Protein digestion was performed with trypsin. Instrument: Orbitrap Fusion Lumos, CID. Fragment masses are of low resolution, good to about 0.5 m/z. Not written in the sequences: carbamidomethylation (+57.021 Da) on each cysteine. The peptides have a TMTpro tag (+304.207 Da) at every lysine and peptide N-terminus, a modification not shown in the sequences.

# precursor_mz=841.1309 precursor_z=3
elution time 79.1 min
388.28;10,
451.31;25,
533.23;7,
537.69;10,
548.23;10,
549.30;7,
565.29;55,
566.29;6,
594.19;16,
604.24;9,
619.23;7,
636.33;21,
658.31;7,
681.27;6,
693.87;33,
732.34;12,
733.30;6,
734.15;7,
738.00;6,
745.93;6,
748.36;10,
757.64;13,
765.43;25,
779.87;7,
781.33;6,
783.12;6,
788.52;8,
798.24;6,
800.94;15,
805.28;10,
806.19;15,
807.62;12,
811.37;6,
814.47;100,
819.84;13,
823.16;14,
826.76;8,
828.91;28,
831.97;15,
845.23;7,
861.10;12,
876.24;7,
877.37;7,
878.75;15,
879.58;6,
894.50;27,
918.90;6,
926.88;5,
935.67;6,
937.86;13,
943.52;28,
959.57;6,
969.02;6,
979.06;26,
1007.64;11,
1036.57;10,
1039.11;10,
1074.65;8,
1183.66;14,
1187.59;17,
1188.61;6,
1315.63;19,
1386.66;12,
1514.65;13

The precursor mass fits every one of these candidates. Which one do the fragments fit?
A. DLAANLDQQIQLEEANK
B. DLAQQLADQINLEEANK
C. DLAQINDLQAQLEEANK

Pick C, DLAQINDLQAQLEEANK.

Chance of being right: 99%
Explained peaks:
* 814.47 = b(12)²⁺
* 565.29 = y(2)
* 693.87 = b(10)²⁺
* 943.52 = b(14)²⁺
* 894.50 = y(5)
* 979.06 = b(15)²⁺
* 765.43 = y(4)
* 451.31 = y(1)
* 636.33 = y(3)
* 1315.63 = b(9)
* 1187.59 = b(8)
* 594.19 = b(8)²⁺
* 1514.65 = b(11)
* 1386.66 = b(10)
* 732.34 = b(4)
* 1007.64 = y(6)
* 548.23 = y(2)-NH3
* 748.36 = y(4)-NH3
* 537.69 = b(7)²⁺
* 805.28 = b(12)-H2O²⁺
* 604.24 = b(3) or y(8)²⁺
* 1074.65 = b(7)
* 877.37 = y(5)-NH3
* 619.23 = y(3)-NH3
* 533.23 = b(2)
* 658.31 = b(9)²⁺
* 733.30 = b(4) isotope
* 566.29 = y(2) isotope